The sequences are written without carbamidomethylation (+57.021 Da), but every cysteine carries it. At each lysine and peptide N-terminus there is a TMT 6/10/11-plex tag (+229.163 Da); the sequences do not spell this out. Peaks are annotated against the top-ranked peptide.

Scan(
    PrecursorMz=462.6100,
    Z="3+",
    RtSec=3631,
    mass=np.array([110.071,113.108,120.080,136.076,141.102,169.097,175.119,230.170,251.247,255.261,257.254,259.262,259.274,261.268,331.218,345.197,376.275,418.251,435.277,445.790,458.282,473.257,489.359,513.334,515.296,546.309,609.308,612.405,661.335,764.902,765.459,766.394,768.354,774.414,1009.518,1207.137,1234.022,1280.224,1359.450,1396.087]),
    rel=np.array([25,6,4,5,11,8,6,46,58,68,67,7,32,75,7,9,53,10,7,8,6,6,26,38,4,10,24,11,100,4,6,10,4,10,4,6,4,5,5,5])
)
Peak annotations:
m/z 376.275: y1
m/z 513.334: y2
m/z 612.405: y3
m/z 418.251: b2
m/z 546.309: b3
m/z 661.335: b4
m/z 774.414: b5
m/z 110.071: imm. H
m/z 230.170: cleaved tag
Suggested sequence: STQDIVHK, probability 98%
Mods: only the fixed ones; Chemical formula: C55[13C]8H106N14[15N]2O18; Precursor mass error: +0.1 ppm; Intensity explained: 38%; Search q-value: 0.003; Observed mass: 1384.808 Da

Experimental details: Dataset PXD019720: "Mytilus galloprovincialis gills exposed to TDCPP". The sample was sourced from Mytilus galloprovincialis. Experimental condition: run type: fraction series; material: gills; mixed conditions: control, solvent control (acetone) and TDCPP 10 µg/L at 7 and 28 days; extract: high pH reversed-phase peptide fraction; fraction: fraction 4. Digestion enzyme: trypsin. Source instrument: LTQ Orbitrap Elite.